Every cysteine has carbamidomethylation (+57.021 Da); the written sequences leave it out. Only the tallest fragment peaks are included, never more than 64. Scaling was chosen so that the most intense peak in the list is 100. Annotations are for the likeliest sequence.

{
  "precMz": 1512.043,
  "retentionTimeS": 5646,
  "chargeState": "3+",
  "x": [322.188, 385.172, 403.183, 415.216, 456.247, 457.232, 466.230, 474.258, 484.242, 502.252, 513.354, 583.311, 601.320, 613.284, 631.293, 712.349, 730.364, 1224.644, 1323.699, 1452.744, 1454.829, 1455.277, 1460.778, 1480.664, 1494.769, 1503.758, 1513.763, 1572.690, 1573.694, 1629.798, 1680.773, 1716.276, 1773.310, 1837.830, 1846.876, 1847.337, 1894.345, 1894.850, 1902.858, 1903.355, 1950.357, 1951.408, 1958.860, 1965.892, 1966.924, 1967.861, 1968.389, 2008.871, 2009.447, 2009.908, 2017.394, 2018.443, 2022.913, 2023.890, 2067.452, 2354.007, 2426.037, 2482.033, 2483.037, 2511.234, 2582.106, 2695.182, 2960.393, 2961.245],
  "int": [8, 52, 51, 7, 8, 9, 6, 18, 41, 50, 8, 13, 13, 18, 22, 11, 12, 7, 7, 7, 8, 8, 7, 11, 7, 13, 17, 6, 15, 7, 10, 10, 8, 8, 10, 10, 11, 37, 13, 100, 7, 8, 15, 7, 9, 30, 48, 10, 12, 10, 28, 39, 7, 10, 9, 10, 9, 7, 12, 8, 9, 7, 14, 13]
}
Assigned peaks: none
Rank 1: no reliable match
Precursor neutral mass: 4533.107 Da

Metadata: Source organism: Homo sapiens. Sample details: material: anti-Flag immunoprecipitate from whole-cell lysate; extract: Flag affinity pull-down, SDS-PAGE gel bands. The enzyme used for digestion was trypsin. Which instrument and fragmentation? Q Exactive HF and HCD.